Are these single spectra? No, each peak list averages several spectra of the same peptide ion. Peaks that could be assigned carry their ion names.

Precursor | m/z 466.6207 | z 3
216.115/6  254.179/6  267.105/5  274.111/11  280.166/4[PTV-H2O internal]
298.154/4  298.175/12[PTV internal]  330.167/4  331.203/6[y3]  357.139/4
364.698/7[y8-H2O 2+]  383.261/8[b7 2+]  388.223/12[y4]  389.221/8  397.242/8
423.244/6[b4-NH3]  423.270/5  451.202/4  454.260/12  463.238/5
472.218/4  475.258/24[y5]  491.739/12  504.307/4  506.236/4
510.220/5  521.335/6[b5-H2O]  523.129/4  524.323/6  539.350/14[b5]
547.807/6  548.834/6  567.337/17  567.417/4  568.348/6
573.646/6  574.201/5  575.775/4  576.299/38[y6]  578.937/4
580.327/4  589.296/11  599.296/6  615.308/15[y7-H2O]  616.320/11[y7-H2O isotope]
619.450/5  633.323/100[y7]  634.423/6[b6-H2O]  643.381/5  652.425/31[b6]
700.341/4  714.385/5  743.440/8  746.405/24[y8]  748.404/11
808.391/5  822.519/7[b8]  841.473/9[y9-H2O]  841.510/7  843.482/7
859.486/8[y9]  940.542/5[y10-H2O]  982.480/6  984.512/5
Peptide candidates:
#1 IKPTVLIGTSGVGR (0.99)
Formula: C62H112N18O18
Calculated mass: 1396.8402 Da
Protein match: NADP-dependent malic enzyme, chloroplastic (MOD1, P16243)
Species: Zea mays
Order not shown by the fragments: I1-V5, V12-R14

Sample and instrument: The origin of the sample is Zea mays. Acquired with CID fragmentation.